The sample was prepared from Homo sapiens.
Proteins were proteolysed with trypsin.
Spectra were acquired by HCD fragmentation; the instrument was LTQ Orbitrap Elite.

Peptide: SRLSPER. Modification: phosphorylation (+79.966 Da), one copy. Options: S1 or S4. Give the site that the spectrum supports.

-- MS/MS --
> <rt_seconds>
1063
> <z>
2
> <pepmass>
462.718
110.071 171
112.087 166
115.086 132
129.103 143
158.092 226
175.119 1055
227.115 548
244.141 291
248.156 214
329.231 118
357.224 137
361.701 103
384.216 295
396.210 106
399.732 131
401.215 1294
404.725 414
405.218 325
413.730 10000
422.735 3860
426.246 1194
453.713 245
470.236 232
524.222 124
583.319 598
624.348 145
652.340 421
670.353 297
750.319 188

Answer: S4 (SRLS[+79.9663]PER). The modification must be on S4, not on S1, to fit b2 at 244.141 and b3 at 357.224.

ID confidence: 98%
Ion assignments:
m/z 112.087: immonium R-NH3
m/z 158.092: y1-NH3
m/z 175.119: y1
m/z 227.115: b2-NH3
m/z 244.141: b2
m/z 329.231: a3
m/z 357.224: b3
m/z 401.215: y3
m/z 413.730: parent-H3PO4^2+
m/z 426.246: b4-H3PO4
m/z 453.713: parent-H2O^2+
m/z 470.236: y4-H3PO4
m/z 524.222: b4
m/z 583.319: y5-H3PO4
m/z 652.340: b6-H3PO4
m/z 750.319: b6